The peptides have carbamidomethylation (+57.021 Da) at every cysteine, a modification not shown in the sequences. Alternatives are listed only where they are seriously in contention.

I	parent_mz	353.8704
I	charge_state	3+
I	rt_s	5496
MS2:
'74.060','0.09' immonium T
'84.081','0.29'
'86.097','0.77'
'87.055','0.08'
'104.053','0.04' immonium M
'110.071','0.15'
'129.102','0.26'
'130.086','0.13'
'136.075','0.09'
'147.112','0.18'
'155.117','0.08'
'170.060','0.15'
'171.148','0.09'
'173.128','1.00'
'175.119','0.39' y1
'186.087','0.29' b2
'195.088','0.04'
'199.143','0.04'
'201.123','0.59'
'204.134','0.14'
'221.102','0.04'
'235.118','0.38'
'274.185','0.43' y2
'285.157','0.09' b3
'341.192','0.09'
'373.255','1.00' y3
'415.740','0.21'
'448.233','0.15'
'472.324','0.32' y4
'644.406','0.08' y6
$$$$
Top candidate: GQVMTAVVVR (very strong, 99%)
Monoisotopic mass: 1058.5906 Da
Bonds covered: 7 of 9
From protein: Large ribosomal subunit protein uL14 (rplN, Q88QM5)
Taxon: Pseudomonas putida
Precursor neutral mass: 1058.589 Da
Residues the ladder does not order: G1-Q2, T5-A6

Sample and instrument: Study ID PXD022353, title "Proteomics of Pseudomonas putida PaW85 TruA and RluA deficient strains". Sample organism: Pseudomonas putida KT2440. Sample conditions: strain: PaW85 (KT2440 isogenic); material: whole cells; genotype: truA deletion; medium: M9 glucose + casamino acids; time: mid-log phase. Proteins were proteolysed with trypsin. Spectra were acquired on LTQ Orbitrap XL.